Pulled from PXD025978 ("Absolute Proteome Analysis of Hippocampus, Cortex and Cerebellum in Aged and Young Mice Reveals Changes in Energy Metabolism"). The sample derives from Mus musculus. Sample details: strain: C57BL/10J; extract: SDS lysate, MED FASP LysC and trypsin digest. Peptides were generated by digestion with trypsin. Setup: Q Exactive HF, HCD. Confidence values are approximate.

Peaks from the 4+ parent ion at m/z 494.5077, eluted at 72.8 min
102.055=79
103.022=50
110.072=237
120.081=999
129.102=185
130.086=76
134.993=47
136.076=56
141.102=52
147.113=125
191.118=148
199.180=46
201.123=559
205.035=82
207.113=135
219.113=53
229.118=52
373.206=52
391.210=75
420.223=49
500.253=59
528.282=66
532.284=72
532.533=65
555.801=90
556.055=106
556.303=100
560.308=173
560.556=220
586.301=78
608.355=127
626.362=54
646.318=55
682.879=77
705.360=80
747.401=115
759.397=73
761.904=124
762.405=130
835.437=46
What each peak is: E immonium = 102.055, H immonium = 110.072, F immonium = 120.081, y1-H2O = 129.102, y1-NH3 = 130.086, y1 = 147.113, a2 = 191.118, b2 = 219.113, y4-NH3 = 500.253, y14+++ = 586.301, y5 = 646.318, y11++ = 705.360, y6 = 759.397, y12++ = 761.904, y12++ 13C = 762.405, y13++ = 835.437
ID: FASFIERVHELEQQNK
Match probability: 0.90
Not ruled out: nothing close
Modified residues: none; Molecular formula: C88H135N25O27; Calculated monoisotopic mass: 1973.9959 Da; Precursor error: +2.9 ppm; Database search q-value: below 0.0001; Protein match: Neurofilament light polypeptide (Nefl, P08551); Species: Mus musculus; Precursor neutral mass: 1974.002 Da; Residues whose order the peaks leave open: F1-A2, E6-E10, E12-N15